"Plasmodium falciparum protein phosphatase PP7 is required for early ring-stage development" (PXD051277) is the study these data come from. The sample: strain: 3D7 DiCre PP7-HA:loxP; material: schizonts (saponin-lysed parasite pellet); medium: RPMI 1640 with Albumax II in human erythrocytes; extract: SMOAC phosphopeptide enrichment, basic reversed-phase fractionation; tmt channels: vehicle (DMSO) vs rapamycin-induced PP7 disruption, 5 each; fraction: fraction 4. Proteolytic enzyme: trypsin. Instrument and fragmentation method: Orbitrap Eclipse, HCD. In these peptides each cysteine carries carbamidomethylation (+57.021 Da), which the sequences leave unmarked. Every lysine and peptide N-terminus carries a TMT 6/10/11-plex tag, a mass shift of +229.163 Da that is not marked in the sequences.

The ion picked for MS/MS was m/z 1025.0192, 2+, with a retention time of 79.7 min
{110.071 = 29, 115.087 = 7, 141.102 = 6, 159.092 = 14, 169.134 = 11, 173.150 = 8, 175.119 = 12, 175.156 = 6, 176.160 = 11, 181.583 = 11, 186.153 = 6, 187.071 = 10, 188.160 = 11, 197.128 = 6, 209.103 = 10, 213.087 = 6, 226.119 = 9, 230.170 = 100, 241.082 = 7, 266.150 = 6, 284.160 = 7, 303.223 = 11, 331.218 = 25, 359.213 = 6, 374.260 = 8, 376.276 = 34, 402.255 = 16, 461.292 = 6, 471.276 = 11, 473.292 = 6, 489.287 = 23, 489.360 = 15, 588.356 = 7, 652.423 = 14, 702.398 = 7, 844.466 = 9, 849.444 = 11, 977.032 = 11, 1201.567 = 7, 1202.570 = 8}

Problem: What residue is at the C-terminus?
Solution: K, that is, lysine.

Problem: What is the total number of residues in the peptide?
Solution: The peptide is 14 residues long.

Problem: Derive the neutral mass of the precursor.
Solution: Applying (m/z − 1.00728) × 2 yields 2048.024 Da.

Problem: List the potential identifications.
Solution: TASVNGS[+79.9663]EENVYLK
Est. probability: 98%

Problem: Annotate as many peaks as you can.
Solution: y1 at 376.276, y2 at 489.360, y3 at 652.423, b1 at 331.218, b2 at 402.255, b3 at 489.287, b4 at 588.356, b5 at 702.398, b3-H2O at 471.276, a1 at 303.223, a2 at 374.260, a3 at 461.292, tag ion at 230.170